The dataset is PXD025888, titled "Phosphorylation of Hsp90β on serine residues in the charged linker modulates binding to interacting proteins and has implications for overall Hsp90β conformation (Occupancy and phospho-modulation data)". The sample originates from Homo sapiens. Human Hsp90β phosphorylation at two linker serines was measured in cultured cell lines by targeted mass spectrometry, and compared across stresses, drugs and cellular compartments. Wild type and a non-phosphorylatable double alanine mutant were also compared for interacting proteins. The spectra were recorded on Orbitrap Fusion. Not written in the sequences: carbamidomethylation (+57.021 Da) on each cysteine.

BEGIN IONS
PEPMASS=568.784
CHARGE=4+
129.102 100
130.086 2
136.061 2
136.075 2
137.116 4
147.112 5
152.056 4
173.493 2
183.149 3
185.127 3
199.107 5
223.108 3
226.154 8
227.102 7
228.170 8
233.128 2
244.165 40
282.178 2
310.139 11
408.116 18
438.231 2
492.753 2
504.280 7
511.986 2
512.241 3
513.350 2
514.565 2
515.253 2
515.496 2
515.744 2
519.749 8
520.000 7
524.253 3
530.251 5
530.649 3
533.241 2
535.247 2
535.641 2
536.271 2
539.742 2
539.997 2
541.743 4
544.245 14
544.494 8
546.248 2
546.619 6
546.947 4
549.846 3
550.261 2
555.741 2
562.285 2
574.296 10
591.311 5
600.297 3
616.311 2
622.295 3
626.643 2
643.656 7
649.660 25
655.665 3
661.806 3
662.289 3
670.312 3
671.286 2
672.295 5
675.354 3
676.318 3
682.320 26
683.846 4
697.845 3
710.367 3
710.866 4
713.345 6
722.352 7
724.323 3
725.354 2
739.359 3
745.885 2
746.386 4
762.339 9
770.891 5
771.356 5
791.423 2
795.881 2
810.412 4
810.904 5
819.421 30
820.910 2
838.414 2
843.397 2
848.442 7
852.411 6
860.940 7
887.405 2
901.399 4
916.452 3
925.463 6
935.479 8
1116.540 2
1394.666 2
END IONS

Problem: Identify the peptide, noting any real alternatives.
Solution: VKPET[+79.9663]PPRQSHSGSISPYPK
Chance of being right: 90%
Could also be: VKPETPPRQS[+79.9663]HSGSISPYPK, probability 5%
These differ only in where the modification sits.

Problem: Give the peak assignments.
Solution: 129.102 -> y1-H2O, 244.165 -> y2, 819.421 -> y15 2+, 682.320 -> y18 3+, 408.116 -> PET[+79.9663] internal, 226.154 -> y2-H2O, 228.170 -> b2, 935.479 -> y9, 848.442 -> y8, 860.940 -> y16-H3PO4 2+, 504.280 -> y4, 546.619 -> y15 3+, 925.463 -> y17-H3PO4 2+, 591.311 -> y5, 770.891 -> y14 2+, 147.112 -> y1, 810.904 -> y15-NH3 2+, 546.947 -> y15 3+ isotope, 810.412 -> y15-H2O 2+, 512.241 -> y18 4+ isotope, 130.086 -> y1-NH3, 791.423 -> y7, 136.075 -> imm(Y), 511.986 -> y18 4+